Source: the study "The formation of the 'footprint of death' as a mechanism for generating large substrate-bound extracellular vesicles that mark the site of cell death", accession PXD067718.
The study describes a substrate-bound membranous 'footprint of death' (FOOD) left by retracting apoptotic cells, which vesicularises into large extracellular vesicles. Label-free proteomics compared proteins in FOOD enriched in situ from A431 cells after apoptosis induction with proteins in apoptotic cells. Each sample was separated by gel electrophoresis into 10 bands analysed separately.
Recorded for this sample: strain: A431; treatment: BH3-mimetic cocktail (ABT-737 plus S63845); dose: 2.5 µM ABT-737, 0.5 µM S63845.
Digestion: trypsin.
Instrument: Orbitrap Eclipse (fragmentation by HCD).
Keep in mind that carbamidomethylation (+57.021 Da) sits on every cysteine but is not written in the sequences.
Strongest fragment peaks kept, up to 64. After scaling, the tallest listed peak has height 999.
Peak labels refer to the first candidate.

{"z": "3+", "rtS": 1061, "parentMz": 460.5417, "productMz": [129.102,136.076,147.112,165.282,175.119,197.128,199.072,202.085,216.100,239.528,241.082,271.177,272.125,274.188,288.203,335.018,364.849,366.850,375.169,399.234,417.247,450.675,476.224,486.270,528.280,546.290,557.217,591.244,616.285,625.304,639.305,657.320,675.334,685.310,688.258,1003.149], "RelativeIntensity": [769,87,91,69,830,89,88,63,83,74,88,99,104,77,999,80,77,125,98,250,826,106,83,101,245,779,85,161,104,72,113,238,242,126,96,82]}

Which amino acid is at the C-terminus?
The residue is arginine (R).

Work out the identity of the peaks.
175.12 y1 +R, 288.20 y2 +I, 417.25 y3 +E, 546.29 y4 +E, 675.33 y5 +E, 375.17 b3 +MKD, 476.22 b4 +T, 591.24 b5 +D, 271.18 y2-NH3, 399.23 y3-H2O, 528.28 y4-H2O, 657.32 y5-H2O, 616.29 y10-NH3(2+), 688.26 b6-NH3

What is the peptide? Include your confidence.
MKDTDNEEEIR
Assignment confidence: 98%